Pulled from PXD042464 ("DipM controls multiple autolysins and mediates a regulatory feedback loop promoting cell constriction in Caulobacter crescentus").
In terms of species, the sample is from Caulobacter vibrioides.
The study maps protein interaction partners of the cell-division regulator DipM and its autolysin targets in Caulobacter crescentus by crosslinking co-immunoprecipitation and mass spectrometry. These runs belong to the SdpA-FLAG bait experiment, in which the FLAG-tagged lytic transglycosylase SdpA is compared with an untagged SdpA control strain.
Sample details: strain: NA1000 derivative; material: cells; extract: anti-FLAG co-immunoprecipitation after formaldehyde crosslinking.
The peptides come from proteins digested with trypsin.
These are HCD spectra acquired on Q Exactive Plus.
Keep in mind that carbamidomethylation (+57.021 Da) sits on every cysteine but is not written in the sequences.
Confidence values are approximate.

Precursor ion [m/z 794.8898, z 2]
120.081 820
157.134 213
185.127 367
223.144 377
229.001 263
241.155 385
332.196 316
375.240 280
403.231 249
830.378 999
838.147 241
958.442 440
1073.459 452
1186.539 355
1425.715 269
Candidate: LAFALDGAPWNEER
P(correct): 90%
Bond coverage: 6 of 13; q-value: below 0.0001; From protein: NrtR DNA-binding winged helix domain-containing protein (CCNA_01517, A0A0H3C851); Protein positions: 181-194; Taxon: Caulobacter vibrioides
Peak assignments: {"imm. F": 120.08, "a2": 157.13, "b2": 185.13, "b3": 332.20, "a4": 375.24, "b4": 403.23, "y6": 830.38, "y8": 958.44, "y9": 1073.46, "y10": 1186.54}